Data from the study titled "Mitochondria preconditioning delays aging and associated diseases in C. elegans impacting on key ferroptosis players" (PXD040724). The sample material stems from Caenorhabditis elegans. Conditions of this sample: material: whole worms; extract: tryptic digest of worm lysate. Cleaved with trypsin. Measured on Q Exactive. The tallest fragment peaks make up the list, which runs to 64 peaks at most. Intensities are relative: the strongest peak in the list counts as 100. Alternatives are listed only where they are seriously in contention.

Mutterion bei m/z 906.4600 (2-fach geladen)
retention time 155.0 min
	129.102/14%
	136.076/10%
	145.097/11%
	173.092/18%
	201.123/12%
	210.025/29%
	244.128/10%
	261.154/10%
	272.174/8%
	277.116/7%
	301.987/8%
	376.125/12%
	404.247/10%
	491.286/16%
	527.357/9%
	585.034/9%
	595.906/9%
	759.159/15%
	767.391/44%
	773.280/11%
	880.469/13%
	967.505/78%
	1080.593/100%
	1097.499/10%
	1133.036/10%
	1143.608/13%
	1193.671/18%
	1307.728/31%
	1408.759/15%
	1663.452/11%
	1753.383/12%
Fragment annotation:
mz,ion
404.25,y(4)
491.29,y(5) +S
767.39,y(7) +FE
880.47,y(8) +I
967.51,y(9) +S
1080.59,y(10) +L
1193.67,y(11) +I
1307.73,y(12) +N
1408.76,y(13) +T
173.09,b(2) +TA
244.13,b(3) +A
129.10,y(1)-18
145.10,a(2)
201.12,internal LS
277.12,internal FE
376.13,internal C(+57.02)TN
Candidate sequences:
- TAAC(+57.02)TNILSIFESSGIK, 99%
PTMs: carbamidomethylation on C4
Chemical formula: C78H130N20O27S
Calculated monoisotopic mass: 1810.9135 Da
Error: -4.4 ppm
Explained intensity: 70%
Bonds covered: 11 of 16
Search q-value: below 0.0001
From protein: Probable phosphoribosylformylglycinamidine synthase (pfas-1, Q19311)
Organism: Caenorhabditis elegans
Neutral mass: 1810.905 Da